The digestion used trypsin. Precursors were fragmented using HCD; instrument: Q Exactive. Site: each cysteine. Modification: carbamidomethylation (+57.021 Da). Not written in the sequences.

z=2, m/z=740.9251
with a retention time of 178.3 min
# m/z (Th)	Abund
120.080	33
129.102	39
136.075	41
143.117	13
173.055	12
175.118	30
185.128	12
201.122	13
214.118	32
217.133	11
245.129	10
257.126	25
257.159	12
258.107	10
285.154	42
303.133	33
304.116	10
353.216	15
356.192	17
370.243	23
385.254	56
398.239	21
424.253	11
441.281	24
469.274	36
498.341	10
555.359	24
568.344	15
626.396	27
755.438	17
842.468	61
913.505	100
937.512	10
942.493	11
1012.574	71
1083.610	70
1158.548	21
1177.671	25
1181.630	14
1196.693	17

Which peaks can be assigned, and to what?
y1 +R (175.12) | y3 +PI (385.25) | y4 +L (498.34) | y5 +G (555.36) | y6 +A (626.40) | y7 +E (755.44) | y8 +S (842.47) | y9 +A (913.51) | y10 +V (1012.57) | y11 +A (1083.61) | y12 +L (1196.69) | b3 +GGV (214.12) | b4 +A (285.15) | b5 +L (398.24) | b6 +A (469.27) | b7 +V (568.34) | a4 (257.16) | a5 (370.24) | a6 (441.28) | internal-AL (185.13) | internal-EAG (258.11)

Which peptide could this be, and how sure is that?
{"GGVALAVASEAGLPIR": "99%"}

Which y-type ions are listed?
y1, y3, y4, y5, y6, y7, y8, y9, y10, y11 and y12.

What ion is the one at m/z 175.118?
The peak at m/z 175.118 is y1: the last residue (R), charge 1+.